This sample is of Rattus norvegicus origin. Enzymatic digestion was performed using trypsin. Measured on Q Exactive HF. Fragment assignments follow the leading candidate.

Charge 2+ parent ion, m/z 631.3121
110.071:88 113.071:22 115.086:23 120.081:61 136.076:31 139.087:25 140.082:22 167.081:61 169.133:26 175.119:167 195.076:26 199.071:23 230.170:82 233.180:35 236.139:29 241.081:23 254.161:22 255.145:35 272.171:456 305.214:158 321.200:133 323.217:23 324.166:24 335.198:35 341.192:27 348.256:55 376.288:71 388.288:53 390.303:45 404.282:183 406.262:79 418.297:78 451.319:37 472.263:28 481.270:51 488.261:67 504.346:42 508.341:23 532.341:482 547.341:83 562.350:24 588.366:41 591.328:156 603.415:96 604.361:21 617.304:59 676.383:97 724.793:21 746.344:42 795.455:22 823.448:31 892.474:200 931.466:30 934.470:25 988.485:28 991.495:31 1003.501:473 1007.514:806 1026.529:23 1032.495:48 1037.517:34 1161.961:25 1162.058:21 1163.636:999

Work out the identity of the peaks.
120.081  imm F
175.119  y1
254.161  y2-H2O
255.145  y2-NH3
272.171  y2
305.214  whole tag
341.192  y3-H3PO4
390.303  a1
418.297  b1
488.261  y4-H3PO4
547.341  b2
617.304  y5-H3PO4
676.383  b3
746.344  y6-H3PO4
795.455  a4
823.448  b4
892.474  b5-H3PO4

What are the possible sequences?
[TMTpro]-LEEFS[Phospho]PR (confidence 90%) / [TMTpro]-IEEFS[Phospho]PR (confidence 10%)

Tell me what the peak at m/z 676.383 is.
For m/z 676.383, the assignment is b3: the first 3 residues (LEE), charge 1+.

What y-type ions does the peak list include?
y1 and y2.